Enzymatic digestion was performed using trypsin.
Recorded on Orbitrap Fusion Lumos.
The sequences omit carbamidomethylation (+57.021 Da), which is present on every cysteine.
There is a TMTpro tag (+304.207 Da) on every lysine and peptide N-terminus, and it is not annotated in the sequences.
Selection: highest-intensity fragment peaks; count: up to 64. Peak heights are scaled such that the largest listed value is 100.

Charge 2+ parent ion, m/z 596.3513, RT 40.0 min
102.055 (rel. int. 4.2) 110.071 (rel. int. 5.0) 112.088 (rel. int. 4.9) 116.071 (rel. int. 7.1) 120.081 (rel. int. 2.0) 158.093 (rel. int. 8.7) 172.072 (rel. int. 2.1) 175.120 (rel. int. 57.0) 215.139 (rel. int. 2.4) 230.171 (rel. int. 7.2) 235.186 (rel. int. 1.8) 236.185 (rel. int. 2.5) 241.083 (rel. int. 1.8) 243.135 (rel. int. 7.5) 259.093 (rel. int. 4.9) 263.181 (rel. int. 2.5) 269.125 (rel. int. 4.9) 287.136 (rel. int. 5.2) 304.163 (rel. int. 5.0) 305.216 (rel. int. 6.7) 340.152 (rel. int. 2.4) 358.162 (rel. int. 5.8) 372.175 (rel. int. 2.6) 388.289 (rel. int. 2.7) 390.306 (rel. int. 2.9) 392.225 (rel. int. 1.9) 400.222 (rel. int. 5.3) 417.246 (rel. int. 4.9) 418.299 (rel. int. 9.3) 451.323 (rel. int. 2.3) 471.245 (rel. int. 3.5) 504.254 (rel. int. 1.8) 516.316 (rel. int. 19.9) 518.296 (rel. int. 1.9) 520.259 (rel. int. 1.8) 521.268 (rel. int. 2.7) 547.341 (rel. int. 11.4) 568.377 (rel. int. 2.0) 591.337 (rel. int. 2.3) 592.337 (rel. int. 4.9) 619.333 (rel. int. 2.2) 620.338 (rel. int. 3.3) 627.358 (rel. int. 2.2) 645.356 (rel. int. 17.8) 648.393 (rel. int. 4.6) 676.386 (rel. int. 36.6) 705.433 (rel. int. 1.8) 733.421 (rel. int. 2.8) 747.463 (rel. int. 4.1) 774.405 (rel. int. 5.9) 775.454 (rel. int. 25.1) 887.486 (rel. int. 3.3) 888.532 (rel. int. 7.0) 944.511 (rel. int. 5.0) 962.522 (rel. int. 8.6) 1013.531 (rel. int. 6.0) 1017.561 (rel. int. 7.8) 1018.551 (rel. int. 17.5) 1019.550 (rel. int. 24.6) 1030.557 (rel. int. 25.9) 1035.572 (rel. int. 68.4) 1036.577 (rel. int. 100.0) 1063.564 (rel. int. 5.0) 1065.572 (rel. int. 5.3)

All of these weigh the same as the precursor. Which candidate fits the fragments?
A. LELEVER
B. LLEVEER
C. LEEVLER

C, sequence LEEVLER. Ion matches (b and y): 8 for A, 6 for B and 11 for C.

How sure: firm
Assigned peaks: {"Imm-E": 102.055, "Imm-R-NH3": 112.088, "y1-NH3": 158.093, "y1": 175.120, "y2-NH3": 287.136, "y2": 304.163, "cleaved tag": 305.216, "internal EEV-H2O": 340.152, "internal EEV": 358.162, "a1": 390.306, "y3-NH3": 400.222, "y3": 417.246, "b1": 418.299, "internal EEVL": 471.245, "y4": 516.316, "b2": 547.341, "y5": 645.356, "a3": 648.393, "b3": 676.386, "a4": 747.463, "y6": 774.405, "b4": 775.454, "b5": 888.532}